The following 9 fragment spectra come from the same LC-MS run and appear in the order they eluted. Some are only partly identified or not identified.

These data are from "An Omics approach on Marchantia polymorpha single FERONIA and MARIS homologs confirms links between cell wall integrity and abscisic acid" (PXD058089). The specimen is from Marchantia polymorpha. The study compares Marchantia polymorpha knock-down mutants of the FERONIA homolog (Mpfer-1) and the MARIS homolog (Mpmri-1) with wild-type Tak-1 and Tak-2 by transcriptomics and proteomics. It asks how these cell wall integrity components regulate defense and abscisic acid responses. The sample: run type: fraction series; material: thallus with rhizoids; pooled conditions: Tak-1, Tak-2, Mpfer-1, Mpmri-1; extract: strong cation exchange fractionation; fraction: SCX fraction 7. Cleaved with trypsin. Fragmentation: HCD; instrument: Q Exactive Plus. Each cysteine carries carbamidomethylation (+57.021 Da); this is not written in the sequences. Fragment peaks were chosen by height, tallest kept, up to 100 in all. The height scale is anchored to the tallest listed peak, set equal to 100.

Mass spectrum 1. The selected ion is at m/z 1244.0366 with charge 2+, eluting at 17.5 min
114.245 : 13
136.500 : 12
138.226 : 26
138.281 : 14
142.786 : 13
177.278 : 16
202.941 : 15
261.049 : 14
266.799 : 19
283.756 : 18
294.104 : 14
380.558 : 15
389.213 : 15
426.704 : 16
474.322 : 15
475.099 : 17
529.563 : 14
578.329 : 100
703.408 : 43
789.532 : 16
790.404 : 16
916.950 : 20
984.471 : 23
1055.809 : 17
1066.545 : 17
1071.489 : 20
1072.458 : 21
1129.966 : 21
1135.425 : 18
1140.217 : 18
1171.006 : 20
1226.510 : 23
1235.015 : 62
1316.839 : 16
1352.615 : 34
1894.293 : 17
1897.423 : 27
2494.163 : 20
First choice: VEDASSESSQDGSHSGHGSGSLGANK
Confidence in the match: low
Close rivals: none found
Matched peaks: y4+ 389.21 | y9+ 790.40 | y11+ 984.47 | y12+ 1071.49 | y23++ 1072.46 | y24++ 1129.97 | b11+ 1135.43 | prec-H2O++ 1235.02 | y15+ 1352.62

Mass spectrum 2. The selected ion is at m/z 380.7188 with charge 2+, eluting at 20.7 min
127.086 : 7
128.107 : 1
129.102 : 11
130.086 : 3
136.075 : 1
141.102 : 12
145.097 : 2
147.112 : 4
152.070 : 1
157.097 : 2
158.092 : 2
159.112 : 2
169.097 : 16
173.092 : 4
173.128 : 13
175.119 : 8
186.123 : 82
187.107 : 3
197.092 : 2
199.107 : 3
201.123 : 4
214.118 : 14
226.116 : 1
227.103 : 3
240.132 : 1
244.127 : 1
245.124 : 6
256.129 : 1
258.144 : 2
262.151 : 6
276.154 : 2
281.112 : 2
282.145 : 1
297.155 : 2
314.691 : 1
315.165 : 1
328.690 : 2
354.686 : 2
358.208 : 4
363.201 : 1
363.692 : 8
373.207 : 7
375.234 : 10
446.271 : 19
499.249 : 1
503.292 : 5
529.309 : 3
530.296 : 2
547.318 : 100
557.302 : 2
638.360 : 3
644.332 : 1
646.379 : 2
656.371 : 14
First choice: NVTALSR
Confidence in the match: high
Close rivals: none found
Modifications: none
Calculated monoisotopic mass: 759.4239 Da
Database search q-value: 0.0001
Source protein: Adenosine 5'-phosphosulfate reductase (AXG93_960s1440, A0A176VIG3)
Order not shown by the fragments: N1-V2
Matched peaks: int TA-CO 145.10 | y1-NH3+ 158.09 | int TA 173.09 | int VT-CO 173.13 | y1+ 175.12 | a2+ 186.12 | b2-NH3+ 197.09 | int VT 201.12 | b2+ 214.12 | y2-NH3+ 245.12 | y2+ 262.15 | b3-H2O+ 297.16 | y6-H2O++ 314.69 | b3+ 315.17 | y3-NH3+ 358.21 | int TALS 373.21 | y3+ 375.23 | y4+ 446.27 | y5-H2O+ 529.31 | y5-NH3+ 530.30 | y5+ 547.32

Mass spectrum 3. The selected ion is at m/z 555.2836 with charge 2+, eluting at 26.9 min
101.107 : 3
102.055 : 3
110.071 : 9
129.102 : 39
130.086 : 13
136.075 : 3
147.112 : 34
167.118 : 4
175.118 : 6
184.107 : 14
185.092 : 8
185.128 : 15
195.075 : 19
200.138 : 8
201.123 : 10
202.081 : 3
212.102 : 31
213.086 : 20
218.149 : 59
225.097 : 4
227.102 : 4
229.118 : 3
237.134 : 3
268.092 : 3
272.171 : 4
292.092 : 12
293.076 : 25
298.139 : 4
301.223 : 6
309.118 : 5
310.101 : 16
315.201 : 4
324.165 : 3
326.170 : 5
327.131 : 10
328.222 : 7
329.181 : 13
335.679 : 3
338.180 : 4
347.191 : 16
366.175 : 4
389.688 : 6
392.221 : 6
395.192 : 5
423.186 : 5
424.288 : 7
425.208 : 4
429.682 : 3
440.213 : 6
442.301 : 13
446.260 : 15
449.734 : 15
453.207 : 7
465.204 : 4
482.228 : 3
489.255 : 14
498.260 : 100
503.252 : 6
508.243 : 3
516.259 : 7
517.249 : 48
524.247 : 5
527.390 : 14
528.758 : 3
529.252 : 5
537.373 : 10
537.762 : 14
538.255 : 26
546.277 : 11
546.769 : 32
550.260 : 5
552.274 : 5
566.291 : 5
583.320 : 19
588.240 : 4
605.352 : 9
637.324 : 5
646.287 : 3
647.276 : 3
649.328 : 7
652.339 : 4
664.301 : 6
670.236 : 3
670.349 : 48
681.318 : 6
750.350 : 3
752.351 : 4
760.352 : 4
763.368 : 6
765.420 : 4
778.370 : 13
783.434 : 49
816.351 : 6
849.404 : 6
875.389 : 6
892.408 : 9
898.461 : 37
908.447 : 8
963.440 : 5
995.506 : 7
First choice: NPDLSHVEAK
Confidence in the match: high
Close rivals: none found
Modifications: none
Calculated monoisotopic mass: 1108.5513 Da
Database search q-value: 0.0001
Source protein: NAC-A/B domain-containing protein (AXG93_1406s1270, A0A176W222)
Order not shown by the fragments: none
Matched peaks: imm. K 101.11 | imm. E 102.06 | imm. H 110.07 | y1-H2O+ 129.10 | y1-NH3+ 130.09 | y1+ 147.11 | a2+ 184.11 | int PD-CO 185.09 | b2-NH3+ 195.08 | y2-H2O+ 200.14 | y2-NH3+ 201.12 | b2+ 212.10 | int PD 213.09 | y2+ 218.15 | int SH 225.10 | int DL 229.12 | int HV 237.13 | b3-H2O+ 309.12 | b3-NH3+ 310.10 | int SHV 324.17 | int PDL 326.17 | b3+ 327.13 | y3-H2O+ 329.18 | y6++ 335.68 | int LSH 338.18 | y3+ 347.19 | int HVE 366.18 | y7++ 392.22 | b4-NH3+ 423.19 | b4+ 440.21 | y4+ 446.26 | y8++ 449.73 | int DLSH 453.21 | b9++ 482.23 | y9-H2O++ 489.26 | y9++ 498.26 | prec-H2O++ 546.28 | prec-NH3++ 546.77 | int PDLSH 550.26 | y5-NH3+ 566.29 | y5+ 583.32 | b6-H2O+ 646.29 | b6-NH3+ 647.28 | int PDLSHV 649.33 | y6-H2O+ 652.34 | b6+ 664.30 | y6+ 670.35 | b7+ 763.37 | y7-H2O+ 765.42 | y7+ 783.43 | b8-NH3+ 875.39 | b8+ 892.41 | y8+ 898.46 | y9+ 995.51

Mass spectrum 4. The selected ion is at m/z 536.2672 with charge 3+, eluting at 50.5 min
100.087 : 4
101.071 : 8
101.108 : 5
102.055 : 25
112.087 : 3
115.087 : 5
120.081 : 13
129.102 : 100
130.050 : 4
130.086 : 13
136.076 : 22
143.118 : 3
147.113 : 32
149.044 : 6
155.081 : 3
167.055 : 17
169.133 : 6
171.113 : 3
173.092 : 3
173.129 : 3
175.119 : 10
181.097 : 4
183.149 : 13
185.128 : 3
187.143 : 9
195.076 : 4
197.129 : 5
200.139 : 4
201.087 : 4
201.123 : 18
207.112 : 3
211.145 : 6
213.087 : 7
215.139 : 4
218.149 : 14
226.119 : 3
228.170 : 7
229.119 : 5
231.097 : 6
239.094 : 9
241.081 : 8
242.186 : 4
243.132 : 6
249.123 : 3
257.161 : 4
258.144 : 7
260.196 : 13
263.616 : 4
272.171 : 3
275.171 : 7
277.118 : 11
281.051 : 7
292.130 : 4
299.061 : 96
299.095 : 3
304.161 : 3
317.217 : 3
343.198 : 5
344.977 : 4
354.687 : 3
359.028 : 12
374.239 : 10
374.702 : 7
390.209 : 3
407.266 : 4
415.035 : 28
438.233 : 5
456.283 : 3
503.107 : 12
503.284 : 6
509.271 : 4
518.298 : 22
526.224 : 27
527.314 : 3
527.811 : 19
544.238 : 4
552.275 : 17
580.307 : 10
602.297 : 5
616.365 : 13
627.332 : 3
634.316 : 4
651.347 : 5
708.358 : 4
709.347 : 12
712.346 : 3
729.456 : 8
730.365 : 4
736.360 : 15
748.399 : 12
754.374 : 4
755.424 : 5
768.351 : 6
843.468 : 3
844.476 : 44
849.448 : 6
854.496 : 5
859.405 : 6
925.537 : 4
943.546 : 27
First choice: KLEEETEPVTFER
Confidence in the match: fairly high
Close rivals: none found
Modifications: none
Calculated monoisotopic mass: 1605.7886 Da
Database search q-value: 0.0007
Order not shown by the fragments: K1-L2, E3-T6
Matched peaks: a1+ 101.11 | imm. E 102.06 | imm. R-NH3 112.09 | imm. F 120.08 | y1+ 175.12 | y3++ 226.12 | b2+ 242.19 | y2+ 304.16 | y6++ 374.70 | y4+ 552.28 | y5-NH3+ 634.32 | y5+ 651.35 | b6-H2O+ 712.35 | b6+ 730.37 | y6+ 748.40 | b7+ 859.41

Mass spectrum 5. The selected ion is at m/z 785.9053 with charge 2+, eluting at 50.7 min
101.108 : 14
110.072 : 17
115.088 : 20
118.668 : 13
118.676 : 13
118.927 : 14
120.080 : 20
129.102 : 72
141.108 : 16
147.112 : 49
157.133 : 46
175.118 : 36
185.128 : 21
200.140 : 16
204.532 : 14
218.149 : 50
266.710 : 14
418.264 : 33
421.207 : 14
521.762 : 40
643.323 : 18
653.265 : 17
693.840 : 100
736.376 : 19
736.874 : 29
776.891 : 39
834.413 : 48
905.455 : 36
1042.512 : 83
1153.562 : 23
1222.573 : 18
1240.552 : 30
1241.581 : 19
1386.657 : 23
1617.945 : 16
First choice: AITGSVHASDVDSLAK
Confidence in the match: high
Close rivals: none found
Modifications: none
Calculated monoisotopic mass: 1569.7999 Da
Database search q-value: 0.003
Order not shown by the fragments: A1-I2, G4-V6, S9-D12, S13-L14
Matched peaks: imm. K 101.11 | imm. H 110.07 | y1-H2O+ 129.10 | y1+ 147.11 | a2+ 157.13 | b2+ 185.13 | y2-H2O+ 200.14 | y2+ 218.15 | y4+ 418.26 | y10++ 521.76 | y13++ 643.32 | y14++ 693.84 | prec-H2O++ 776.89 | y8+ 834.41 | y9+ 905.46 | y10+ 1042.51 | b13-H2O+ 1222.57

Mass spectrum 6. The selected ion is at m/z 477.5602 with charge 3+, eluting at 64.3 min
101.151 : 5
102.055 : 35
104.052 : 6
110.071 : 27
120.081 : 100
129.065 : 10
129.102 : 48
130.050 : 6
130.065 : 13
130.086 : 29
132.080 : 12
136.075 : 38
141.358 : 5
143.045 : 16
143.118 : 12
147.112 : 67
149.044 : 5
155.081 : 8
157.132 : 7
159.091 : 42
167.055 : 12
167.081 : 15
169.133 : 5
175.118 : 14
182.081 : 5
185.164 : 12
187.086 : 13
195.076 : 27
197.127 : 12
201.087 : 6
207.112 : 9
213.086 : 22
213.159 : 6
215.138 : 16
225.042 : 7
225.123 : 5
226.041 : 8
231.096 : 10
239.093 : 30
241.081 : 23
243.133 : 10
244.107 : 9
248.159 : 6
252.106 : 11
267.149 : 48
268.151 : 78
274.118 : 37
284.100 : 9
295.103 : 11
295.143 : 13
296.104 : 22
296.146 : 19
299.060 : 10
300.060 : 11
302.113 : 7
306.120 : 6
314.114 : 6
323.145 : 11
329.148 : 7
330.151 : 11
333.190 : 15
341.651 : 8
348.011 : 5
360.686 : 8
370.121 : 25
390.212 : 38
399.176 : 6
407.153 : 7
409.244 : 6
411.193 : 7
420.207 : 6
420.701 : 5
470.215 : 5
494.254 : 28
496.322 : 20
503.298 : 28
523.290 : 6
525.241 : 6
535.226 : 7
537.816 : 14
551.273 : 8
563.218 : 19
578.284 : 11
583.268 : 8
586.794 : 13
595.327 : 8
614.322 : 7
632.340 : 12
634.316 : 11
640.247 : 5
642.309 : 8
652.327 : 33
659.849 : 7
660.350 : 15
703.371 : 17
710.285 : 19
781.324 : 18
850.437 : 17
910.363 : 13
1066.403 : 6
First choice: EEANHFAELGWK
Confidence in the match: high
Close rivals: none found
Modifications: none
Calculated monoisotopic mass: 1429.6626 Da
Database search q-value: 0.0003
Order not shown by the fragments: none
Matched peaks: a1+ 102.06 | imm. H 110.07 | imm. F 120.08 | y1-H2O+ 129.10 | y1-NH3+ 130.09 | y1+ 147.11 | imm. W 159.09 | a2+ 231.10 | b2-H2O+ 241.08 | int ANH 323.15 | y2+ 333.19 | y3+ 390.21 | int NHF 399.18 | int ANHF 470.22 | y8++ 494.25 | y4+ 503.30 | y9++ 551.27 | b5-H2O+ 563.22 | y10-NH3++ 578.28 | y10++ 586.79 | y5-H2O+ 614.32 | y5+ 632.34 | y11-H2O++ 642.31 | y6+ 703.37 | b6-H2O+ 710.29 | b7-H2O+ 781.32 | y7+ 850.44 | b8-H2O+ 910.36

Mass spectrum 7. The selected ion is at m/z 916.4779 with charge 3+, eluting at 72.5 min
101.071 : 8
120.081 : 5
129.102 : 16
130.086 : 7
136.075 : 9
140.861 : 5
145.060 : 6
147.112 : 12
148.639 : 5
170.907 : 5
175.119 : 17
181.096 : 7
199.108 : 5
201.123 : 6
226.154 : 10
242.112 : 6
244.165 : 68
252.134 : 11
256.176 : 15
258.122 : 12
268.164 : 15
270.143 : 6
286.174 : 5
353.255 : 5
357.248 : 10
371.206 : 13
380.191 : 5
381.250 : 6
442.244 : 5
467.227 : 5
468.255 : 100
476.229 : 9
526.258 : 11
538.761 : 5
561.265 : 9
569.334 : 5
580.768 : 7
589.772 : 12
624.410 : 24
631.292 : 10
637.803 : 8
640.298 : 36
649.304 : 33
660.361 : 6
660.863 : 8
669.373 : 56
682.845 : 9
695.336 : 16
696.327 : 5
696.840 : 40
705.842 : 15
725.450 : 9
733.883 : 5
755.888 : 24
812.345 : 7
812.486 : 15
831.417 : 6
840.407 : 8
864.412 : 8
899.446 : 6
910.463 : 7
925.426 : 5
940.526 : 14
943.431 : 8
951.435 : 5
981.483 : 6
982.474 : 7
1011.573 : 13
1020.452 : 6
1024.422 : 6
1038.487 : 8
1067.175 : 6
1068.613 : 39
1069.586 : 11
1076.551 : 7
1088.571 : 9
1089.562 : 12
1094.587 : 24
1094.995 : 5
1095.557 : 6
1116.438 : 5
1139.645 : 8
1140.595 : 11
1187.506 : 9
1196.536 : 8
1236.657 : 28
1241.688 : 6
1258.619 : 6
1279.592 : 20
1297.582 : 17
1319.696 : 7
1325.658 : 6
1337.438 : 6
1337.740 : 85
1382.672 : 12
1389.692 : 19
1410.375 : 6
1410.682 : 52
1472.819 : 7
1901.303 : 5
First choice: RVPDPPSDSSTGTLPTAGAQSTPVAIPK
Confidence in the match: high
Close rivals: none found
Modifications: none
Calculated monoisotopic mass: 2746.4137 Da
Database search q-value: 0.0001
Order not shown by the fragments: R1-V2, P3-D4, P5-D8, T11-G12, P15-T16, A19-Q20, P23-A25
Matched peaks: imm. Q 101.07 | b2-NH3++ 120.08 | y1-H2O+ 129.10 | y1-NH3+ 130.09 | y1+ 147.11 | int PT-H2O 181.10 | int PT 199.11 | y2-H2O+ 226.15 | y2+ 244.17 | int PTA-H2O 252.13 | b2+ 256.18 | int PVA 268.16 | int PTA 270.14 | y3+ 357.25 | int PVAI 381.25 | b9-H2O++ 467.23 | b4+ 468.26 | b9++ 476.23 | int PTAGAQ 526.26 | b11-H2O++ 561.27 | b12-H2O++ 589.77 | y6+ 624.41 | b13-H2O++ 640.30 | b13++ 649.30 | y14-H2O++ 660.36 | y14-NH3++ 660.86 | y14++ 669.37 | b14-H2O++ 696.84 | b14++ 705.84 | y7+ 725.45 | y8+ 812.49 | b17-H2O++ 831.42 | b17++ 840.41 | b8+ 864.41 | prec-H2O+++ 910.46 | b9+ 951.44 | y10+ 1011.57 | b10+ 1038.49 | y11+ 1068.61 | y12+ 1139.65 | y24++ 1140.60 | b12+ 1196.54 | b13-H2O+ 1279.59 | b13+ 1297.58 | y14+ 1337.74 | b14+ 1410.68

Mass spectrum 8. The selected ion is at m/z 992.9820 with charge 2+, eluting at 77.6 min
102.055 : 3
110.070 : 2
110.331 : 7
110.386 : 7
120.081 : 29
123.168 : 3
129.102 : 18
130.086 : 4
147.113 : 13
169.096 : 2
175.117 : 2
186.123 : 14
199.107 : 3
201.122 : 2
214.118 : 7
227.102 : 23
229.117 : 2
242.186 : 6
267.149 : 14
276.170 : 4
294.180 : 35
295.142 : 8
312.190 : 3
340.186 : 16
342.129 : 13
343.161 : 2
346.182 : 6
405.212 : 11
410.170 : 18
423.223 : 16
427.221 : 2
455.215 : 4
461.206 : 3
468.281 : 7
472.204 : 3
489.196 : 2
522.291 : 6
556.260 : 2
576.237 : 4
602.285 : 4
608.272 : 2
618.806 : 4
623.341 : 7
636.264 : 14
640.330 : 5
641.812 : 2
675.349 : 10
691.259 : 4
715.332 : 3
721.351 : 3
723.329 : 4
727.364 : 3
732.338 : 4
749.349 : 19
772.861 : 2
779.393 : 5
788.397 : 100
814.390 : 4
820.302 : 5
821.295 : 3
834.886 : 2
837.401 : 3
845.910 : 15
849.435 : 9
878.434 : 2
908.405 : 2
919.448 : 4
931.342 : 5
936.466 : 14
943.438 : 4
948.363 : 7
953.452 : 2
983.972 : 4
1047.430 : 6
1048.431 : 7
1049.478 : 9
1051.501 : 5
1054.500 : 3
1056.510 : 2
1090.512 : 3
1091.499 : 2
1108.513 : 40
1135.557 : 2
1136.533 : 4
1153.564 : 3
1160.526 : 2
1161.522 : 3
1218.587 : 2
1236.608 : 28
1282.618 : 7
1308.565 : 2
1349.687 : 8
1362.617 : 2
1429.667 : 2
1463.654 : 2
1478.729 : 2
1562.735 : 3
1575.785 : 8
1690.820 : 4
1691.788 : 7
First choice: FFDPEIKGDSPETVEFK
Confidence in the match: high
Close rivals: none found
Modifications: none
Calculated monoisotopic mass: 1983.9466 Da
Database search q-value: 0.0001
Source protein: NADH:ubiquinone oxidoreductase intermediate-associated protein 30 domain-containing protein (AXG93_3658s1030, A0A176VM39)
Order not shown by the fragments: P11-E12
Matched peaks: imm. E 102.06 | imm. F 120.08 | y1-H2O+ 129.10 | y1-NH3+ 130.09 | y1+ 147.11 | int KG 186.12 | int PE-CO 199.11 | int TV 201.12 | int PE 227.10 | int VE 229.12 | int IK 242.19 | a2+ 267.15 | y2-H2O+ 276.17 | y2+ 294.18 | b2+ 295.14 | int PEI 340.19 | int DPE 342.13 | y3-H2O+ 405.21 | b3+ 410.17 | y3+ 423.22 | int PETV 427.22 | int DPEI 455.22 | int PEIK 468.28 | int FDPE 489.20 | y4+ 522.29 | int PETVE 556.26 | a5+ 608.27 | y11++ 618.81 | y5+ 623.34 | b5+ 636.26 | int PEIKGD 640.33 | y12++ 675.35 | a6+ 721.35 | b13-H2O++ 723.33 | b13++ 732.34 | b6+ 749.35 | b14-H2O++ 772.86 | y14-H2O++ 779.39 | y14++ 788.40 | y15++ 845.91 | y7+ 849.44 | y16++ 919.45 | y8+ 936.47 | prec-H2O++ 983.97 | y9+ 1051.50 | y10-H2O+ 1090.51 | y10+ 1108.51 | b10+ 1136.53 | y11-H2O+ 1218.59 | y11+ 1236.61 | y12+ 1349.69 | b12+ 1362.62 | b13+ 1463.65 | y13+ 1478.73 | b14+ 1562.74 | y14+ 1575.79 | y15+ 1690.82 | b15+ 1691.79

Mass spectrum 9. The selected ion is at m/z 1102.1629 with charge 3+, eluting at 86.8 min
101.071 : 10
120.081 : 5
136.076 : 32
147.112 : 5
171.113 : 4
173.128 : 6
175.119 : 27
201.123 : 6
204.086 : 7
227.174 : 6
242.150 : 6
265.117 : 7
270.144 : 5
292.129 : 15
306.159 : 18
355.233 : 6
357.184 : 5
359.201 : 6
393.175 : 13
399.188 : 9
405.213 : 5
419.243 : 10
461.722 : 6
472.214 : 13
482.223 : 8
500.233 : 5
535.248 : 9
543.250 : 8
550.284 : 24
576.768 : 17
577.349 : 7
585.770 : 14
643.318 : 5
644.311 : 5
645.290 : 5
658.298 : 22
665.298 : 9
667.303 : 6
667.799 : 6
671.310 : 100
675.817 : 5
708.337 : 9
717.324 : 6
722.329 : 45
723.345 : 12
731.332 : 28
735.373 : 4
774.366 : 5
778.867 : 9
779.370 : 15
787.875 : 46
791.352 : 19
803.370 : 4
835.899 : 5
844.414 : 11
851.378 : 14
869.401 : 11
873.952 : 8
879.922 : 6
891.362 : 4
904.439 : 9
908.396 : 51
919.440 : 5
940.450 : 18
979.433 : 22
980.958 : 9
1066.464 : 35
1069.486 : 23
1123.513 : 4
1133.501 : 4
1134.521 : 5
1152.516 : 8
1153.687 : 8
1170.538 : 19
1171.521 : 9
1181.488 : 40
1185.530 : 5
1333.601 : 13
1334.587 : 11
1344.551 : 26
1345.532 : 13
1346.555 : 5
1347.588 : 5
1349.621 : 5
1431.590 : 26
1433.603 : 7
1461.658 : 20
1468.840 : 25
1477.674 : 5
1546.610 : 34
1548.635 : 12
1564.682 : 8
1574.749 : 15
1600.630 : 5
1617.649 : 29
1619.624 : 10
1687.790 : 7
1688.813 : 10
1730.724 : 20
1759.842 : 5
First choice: RAEDAQPTAETYQILADSYDSAGEGDMLMR
Confidence in the match: high
Close rivals: none found
Modifications: none
Calculated monoisotopic mass: 3303.4660 Da
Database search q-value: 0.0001
Source protein: Pentacotripeptide-repeat region of PRORP domain-containing protein (AXG93_4102s1040, A0A176VYQ6)
Order not shown by the fragments: R1-E3, P7-T8, G25-D26
Matched peaks: imm. Q 101.07 | imm. Y 136.08 | y1+ 175.12 | int IL 227.17 | int QI 242.15 | int TY 265.12 | int PTA 270.14 | int YQ 292.13 | y2+ 306.16 | int QIL 355.23 | b3+ 357.18 | int TYQ 393.18 | int PTAE 399.19 | int YQI 405.21 | y3+ 419.24 | b9-H2O++ 461.72 | b4+ 472.21 | int PTAET 500.23 | b10++ 535.25 | b5+ 543.25 | y4+ 550.28 | b11-H2O++ 576.77 | b11++ 585.77 | a6+ 643.32 | b12-H2O++ 658.30 | b12++ 667.30 | b12++ isotope 667.80 | b6+ 671.31 | y6+ 722.33 | b13++ 731.33 | b14-H2O++ 778.87 | b14-H2O++ isotope 779.37 | b14++ 787.88 | b15-NH3++ 835.90 | b15++ 844.41 | y7+ 851.38 | b8+ 869.40 | y8-NH3+ 891.36 | y8+ 908.40 | b9+ 940.45 | y9+ 979.43 | b18++ 980.96 | y10+ 1066.46 | b10+ 1069.49 | b11-H2O+ 1152.52 | b11+ 1170.54 | y11+ 1181.49 | b12+ 1333.60 | y12+ 1344.55 | y13+ 1431.59 | b13+ 1461.66 | y14+ 1546.61 | b14+ 1574.75 | y15-NH3+ 1600.63 | y15+ 1617.65 | y16+ 1730.72